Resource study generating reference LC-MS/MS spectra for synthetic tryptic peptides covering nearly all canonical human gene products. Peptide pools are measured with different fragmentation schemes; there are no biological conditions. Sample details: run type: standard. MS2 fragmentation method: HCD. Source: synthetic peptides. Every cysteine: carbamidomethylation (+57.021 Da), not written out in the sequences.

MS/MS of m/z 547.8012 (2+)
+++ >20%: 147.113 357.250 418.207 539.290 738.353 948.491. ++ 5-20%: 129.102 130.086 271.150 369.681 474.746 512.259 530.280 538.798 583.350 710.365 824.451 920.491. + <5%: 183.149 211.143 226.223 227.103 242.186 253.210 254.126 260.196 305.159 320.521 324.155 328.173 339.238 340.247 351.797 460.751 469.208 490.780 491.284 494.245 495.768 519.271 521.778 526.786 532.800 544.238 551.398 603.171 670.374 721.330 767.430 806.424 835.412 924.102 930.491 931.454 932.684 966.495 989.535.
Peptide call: NRGPSPEPLK - secure, 99%
Monoisotopic mass: 1093.5880 Da
Error: -0.1 ppm
Matched intensity: 90%
Bonds covered: 9 of 9
Residues whose order the peaks leave open: none
What each peak is:
147.11	y1
260.20	y2
357.25	y3
583.35	y5
670.37	y6
767.43	y7
824.45	y8
490.78	y9^2
271.15	b2
328.17	b3
512.26	b5
305.16	b6^2
738.35	b7
369.68	b7^2
835.41	b8
418.21	b8^2
948.49	b9
474.75	b9^2
129.10	y1-H2O
130.09	y1-NH3
242.19	y2-H2O
339.24	y3-H2O
254.13	b2-NH3
494.25	b5-H2O
721.33	b7-NH3
920.49	a9
538.80	prec-H2O^2
539.29	prec-NH3^2
183.15	int PL-CO
211.14	int PL
227.10	int PE
324.16	int PEP
491.28	y9^2 iso1